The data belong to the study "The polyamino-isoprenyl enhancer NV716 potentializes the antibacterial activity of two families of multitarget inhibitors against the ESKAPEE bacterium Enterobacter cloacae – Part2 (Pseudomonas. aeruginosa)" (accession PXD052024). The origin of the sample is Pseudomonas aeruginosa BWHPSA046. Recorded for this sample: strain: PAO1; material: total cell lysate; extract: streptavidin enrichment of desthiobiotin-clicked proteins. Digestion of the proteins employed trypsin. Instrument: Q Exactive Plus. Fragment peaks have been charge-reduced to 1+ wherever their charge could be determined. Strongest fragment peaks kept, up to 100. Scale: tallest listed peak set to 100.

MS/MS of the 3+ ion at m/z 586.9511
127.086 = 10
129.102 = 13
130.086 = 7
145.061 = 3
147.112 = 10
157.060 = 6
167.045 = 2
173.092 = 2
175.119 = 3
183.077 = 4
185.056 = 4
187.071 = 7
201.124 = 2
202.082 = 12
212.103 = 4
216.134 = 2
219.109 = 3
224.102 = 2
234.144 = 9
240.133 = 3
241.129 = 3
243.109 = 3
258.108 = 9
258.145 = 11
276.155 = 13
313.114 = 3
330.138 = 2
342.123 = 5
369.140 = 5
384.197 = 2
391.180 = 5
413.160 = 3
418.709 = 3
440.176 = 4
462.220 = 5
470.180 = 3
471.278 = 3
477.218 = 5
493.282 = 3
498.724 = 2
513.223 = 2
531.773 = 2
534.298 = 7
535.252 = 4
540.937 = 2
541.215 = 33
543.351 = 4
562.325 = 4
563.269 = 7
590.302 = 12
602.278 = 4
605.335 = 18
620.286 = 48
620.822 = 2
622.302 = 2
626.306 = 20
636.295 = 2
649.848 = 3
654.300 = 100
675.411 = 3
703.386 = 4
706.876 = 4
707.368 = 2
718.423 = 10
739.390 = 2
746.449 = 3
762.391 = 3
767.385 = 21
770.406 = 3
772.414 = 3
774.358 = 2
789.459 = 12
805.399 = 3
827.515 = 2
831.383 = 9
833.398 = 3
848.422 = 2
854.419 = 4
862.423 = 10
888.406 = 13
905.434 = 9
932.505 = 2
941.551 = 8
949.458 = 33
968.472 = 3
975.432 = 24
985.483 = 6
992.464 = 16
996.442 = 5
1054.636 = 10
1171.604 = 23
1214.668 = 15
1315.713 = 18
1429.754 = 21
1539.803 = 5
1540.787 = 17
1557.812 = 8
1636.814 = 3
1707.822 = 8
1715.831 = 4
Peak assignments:
y1-H2O	129.102
y1-NH3	130.086
SG internal	145.061
y1	147.112
TA internal	173.092
AD internal	187.071
IS internal	201.124
SGG internal	202.082
y2-H2O	258.145
y2	276.155
b3	342.123
b8^2	384.197
y3	391.180
b4	413.160
b9-H2O^2	418.709
y4	462.220
b5	470.180
b6-CH4SO	477.218
a6	513.223
b6	541.215
y5	563.269
b7-CH4SO	590.302
y6-H2O	602.278
y6	620.286
a7	626.306
b7-H2O	636.295
b7	654.300
b8-CH4SO	703.386
a8	739.390
b8	767.385
y7-NH3	774.358
y8-NH3	831.383
y8	848.422
b9	854.419
y9-NH3	888.406
y9	905.434
b11	968.472
y10-NH3	975.432
y10	992.464
Assignment: M(ox)GHAGAIISGGK(carb)GTADEK
Confidence in the match: fairly high
Alternatives: none in contention
Chemical formula: C71H119N23O27S; Error: -2.9 ppm; Explained intensity: 54%; Bonds covered: 15 of 17; From protein: Succinate--CoA ligase [ADP-forming] subunit alpha (sucD, Q51567); Location: 245-262; Protein's organism: Pseudomonas aeruginosa